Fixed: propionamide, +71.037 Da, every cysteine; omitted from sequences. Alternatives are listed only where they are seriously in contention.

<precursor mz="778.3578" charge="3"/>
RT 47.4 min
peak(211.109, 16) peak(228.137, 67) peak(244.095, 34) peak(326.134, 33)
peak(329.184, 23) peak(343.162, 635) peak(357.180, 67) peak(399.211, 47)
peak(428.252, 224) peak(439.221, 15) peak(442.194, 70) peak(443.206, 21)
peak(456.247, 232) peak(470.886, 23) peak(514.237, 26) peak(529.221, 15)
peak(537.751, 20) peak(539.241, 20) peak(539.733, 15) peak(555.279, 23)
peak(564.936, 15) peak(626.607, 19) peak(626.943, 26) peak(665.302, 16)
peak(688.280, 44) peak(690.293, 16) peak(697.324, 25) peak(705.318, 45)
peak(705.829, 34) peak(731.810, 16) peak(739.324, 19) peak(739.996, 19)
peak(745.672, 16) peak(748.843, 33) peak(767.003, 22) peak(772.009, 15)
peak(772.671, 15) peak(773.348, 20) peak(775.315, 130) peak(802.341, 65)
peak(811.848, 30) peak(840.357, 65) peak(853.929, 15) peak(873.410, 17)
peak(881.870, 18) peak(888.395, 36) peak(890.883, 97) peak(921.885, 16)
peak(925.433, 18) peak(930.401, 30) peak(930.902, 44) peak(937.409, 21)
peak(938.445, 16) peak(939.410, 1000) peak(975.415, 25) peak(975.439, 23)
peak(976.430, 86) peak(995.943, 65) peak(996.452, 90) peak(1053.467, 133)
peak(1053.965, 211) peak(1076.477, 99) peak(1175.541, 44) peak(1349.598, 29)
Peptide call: VQDIPTGADSCVTSLSCDSHR
How sure: confident, 99%
Competing matches: -
Molecular formula: C93H153N29O37S2
Calculated monoisotopic mass: 2332.0424 Da
Precursor mass error: +3.9 ppm
Matched intensity: 80%
Bond coverage: 15 of 20
From protein: Regulatory-associated protein of mTOR (RPTOR, Q8N122)
Location: 1158-1178
Order taken from the database: V1-Q2, A8-S10, S19-R21
Annotation: 939.410 y17^2; 343.162 b3; 456.247 b4; 428.252 a4; 1053.965 y19^2 13C; 1053.467 y19^2; 775.315 y6; 1076.477 y9; 890.883 y16^2; 996.452 y18^2 13C; 442.194 int. PTGAD; 228.137 b2; 840.357 y15^2; 995.943 y18^2; 399.211 y3; 930.902 y17-NH3^2; 688.280 y5; 1175.541 y10; 888.395 y7; 326.134 b3-NH3; 811.848 y14^2; 930.401 y17-H2O^2; 1349.598 y11; 514.237 y4; 975.439 y8; 881.870 y16-H2O^2; 211.109 b2-NH3; 772.671 prec-NH3^3; 439.221 b4-NH3

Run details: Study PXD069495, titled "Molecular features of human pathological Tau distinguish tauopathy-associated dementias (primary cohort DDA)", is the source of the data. organism=Homo sapiens. The sample: material: cerebral cortex; clinical group: chronic traumatic encephalopathy; extract: sarkosyl-insoluble fraction. Peptides were generated by digestion with trypsin. Mass spectrometer used: timsTOF Pro.